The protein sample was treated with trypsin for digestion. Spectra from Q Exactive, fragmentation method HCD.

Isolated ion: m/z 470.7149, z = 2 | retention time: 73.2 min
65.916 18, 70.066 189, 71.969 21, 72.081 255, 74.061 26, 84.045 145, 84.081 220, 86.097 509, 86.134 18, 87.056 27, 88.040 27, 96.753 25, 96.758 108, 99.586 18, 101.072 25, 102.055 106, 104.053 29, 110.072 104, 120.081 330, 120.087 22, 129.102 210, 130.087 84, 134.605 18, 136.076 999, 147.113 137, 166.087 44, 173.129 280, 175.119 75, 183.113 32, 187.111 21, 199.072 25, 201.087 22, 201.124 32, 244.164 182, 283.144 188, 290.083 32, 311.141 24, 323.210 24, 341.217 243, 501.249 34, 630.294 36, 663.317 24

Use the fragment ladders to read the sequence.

With m/z 470.7149 and charge 2+, the precursor has a neutral mass of 939.415 Da.

With water plus a proton (19.018) as the starting point, the y ladder from the C-terminus reads:
y1 147.113: +128.095 = K
y2 244.164: +97.051 = P
y3 341.217: +97.053 = P
y4 501.249: +160.032 = C(+57.02)
y5 630.294: +129.045 = E
From: last y ion; to: whole peptide (MH+); difference: 310.13 = perhaps F + Y (order unknown)

Combined: (310.13 Da)EC(+57.02)PPK. These steps give only the mass of each gap.

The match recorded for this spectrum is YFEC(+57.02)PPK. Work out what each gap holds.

310.13 = YF (calculated 310.132)
Peptide mass: 939.416 Da (calculated).

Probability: 99%
Peaks accounted for: 70.066 -> immonium P | 84.045 -> immonium E-H2O | 84.081 -> immonium K-NH3 | 102.055 -> immonium E | 120.081 -> immonium F | 129.102 -> y1-H2O | 130.087 -> y1-NH3 | 136.076 -> immonium Y | 147.113 -> y1 | 244.164 -> y2 | 283.144 -> a2 | 311.141 -> b2 | 323.210 -> y3-H2O | 341.217 -> y3 | 501.249 -> y4 | 630.294 -> y5